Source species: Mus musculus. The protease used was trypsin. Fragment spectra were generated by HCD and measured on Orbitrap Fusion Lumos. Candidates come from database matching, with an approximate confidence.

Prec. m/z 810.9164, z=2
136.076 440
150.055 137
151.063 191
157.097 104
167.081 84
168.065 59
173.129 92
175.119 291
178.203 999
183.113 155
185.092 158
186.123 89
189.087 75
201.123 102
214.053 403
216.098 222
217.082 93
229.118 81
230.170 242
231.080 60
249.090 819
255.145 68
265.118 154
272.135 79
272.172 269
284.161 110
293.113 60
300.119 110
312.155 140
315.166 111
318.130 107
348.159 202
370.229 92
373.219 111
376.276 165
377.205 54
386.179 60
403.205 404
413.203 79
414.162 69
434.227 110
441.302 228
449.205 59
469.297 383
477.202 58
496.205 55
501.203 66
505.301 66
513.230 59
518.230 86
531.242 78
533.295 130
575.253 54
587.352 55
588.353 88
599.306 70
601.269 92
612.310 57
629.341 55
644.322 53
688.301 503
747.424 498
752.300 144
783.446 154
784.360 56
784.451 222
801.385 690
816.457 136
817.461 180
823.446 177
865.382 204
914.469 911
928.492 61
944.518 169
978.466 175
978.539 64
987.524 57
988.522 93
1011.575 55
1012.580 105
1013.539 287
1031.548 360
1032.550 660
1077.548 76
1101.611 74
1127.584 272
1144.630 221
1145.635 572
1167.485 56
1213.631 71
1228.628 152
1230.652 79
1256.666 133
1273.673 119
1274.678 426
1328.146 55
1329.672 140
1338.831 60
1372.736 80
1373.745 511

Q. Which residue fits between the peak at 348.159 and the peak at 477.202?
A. The match is glutamate (E): gap 129.043, residue mass 129.043.

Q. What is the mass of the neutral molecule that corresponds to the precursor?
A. 1619.818 Da, which is the difference m/z − 1.00728 multiplied by 2.

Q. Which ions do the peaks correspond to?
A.
ion	m/z
y1 +R	175.12
y2 +P	272.17
y3 +T	373.22
y5 +TL	587.35
y7 +TQ	816.46
y8 +Q	944.52
y9 +S	1031.55
y10 +L	1144.63
y11 +E	1273.67
y12 +V	1372.74
b2 +TM(+15.99)	249.09
b3 +V	348.16
b4 +E	477.20
y2-NH3	255.15
y9-H2O	1013.54
b2-CH4SO	185.09
b2-H2O	231.08
b3-CH4SO	284.16
b4-CH4SO	413.20
a4	449.21

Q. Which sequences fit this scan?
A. TM(+15.99)VELSQTQTLTPR
Match probability: 99%

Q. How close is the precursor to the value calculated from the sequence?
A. Against the calculated m/z of 810.9167, the error is -0.4 ppm.

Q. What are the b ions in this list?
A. b2, b3 and b4.